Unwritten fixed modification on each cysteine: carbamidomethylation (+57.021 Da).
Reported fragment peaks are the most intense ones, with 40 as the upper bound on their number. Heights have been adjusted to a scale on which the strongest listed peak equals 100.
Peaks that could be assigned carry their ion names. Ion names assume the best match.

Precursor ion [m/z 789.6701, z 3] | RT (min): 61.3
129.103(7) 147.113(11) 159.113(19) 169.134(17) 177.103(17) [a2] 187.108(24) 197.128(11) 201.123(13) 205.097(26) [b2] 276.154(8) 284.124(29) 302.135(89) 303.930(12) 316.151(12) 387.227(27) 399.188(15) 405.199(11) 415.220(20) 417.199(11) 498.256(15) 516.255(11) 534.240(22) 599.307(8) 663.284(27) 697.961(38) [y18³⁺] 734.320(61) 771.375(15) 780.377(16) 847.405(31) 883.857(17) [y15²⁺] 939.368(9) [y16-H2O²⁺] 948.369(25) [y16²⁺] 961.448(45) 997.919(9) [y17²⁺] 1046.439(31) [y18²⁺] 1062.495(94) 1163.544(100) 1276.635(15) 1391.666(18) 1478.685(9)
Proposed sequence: GFAPVEGCGCPDHTFMDEKGR (90%)
PTMs: only the fixed ones
Chemical formula: C99H147N29O33S3
Calculated mass: 2365.9878 Da
Explained intensity: 17%
Protein: Mucin-2 (Muc2, Q80Z19)
Residues: 689-709
Protein's organism: Mus musculus
Precursor neutral mass: 2365.988 Da
Order taken from the database: G1-F2, G7-R21
Likely interfering peptide: VSDLTTNLAEEEEK (2+), giving y1 147.113, b2 187.108, y2 276.154, b3 302.135, y3 405.199, b4 415.220, y4 534.240, y5 663.284, y6 734.320, y7 847.405, y8 961.448, y9 1062.495, y10 1163.544, y11 1276.635, y13 1478.685

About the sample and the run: Species of origin: Mus musculus. Conditions of this sample: genotype: wild type; health: healthy. The enzyme used for digestion was trypsin. Run on Q Exactive HF-X, fragmented with HCD.